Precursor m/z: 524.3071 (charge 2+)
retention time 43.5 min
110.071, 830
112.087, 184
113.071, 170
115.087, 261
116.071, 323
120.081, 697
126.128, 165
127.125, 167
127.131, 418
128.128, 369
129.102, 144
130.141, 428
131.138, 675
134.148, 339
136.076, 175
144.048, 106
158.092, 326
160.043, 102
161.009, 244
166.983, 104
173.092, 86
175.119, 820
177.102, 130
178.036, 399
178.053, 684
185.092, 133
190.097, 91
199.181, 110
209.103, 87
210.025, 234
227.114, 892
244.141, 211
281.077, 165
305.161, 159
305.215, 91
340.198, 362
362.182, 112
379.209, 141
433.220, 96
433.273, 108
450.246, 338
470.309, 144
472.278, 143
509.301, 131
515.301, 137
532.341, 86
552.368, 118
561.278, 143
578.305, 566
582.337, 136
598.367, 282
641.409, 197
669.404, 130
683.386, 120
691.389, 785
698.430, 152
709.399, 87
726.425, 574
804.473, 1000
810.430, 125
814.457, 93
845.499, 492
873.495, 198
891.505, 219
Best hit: SRLLQAGFR (firm, 99%)
Modifications: none
Chemical formula: C46H78N16O12
Calculated mass: 1046.5985 Da
Mass error: +1.1 ppm
Backbone bonds with an ion: 7 of 8
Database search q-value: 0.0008
Marked peaks:
y1	175.119
y3	379.209
y4	450.246
y5	578.305
y6	691.389
y7	804.473
b2	244.141
b4	470.309
b5	598.367
b6	669.404
b7	726.425
b8	873.495
y1-NH3	158.092
y2-NH3	305.161
y3-NH3	362.182
y4-NH3	433.220
y5-NH3	561.278
y8-NH3++	472.278
b2-NH3	227.114
b3-NH3	340.198
b7-NH3	709.399
a6	641.409
a7	698.430
a8	845.499
precursor-H2O++	515.301
imm(R-NH3)	112.087
imm(F)	120.081

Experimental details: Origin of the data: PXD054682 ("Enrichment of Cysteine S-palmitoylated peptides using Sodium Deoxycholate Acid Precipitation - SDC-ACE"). Species listed for the study: Acyrthosiphon pisum and Mus musculus. Conditions of this sample: material: tissue membrane protein fraction (pooled TMT mix of six tissues); tmt channels: kidney, heart, brain, liver, brown adipose tissue, white adipose tissue (2 replicates each), tissue mixture; extract: SDC-ACE enriched de-palmitoylated peptides; method: TMTpro labelling, high pH RP fractionation, Orbitrap Exploris 480, HCD; fraction: high pH fraction 02. Protease for the digest: trypsin. Fragmentation technique: HCD.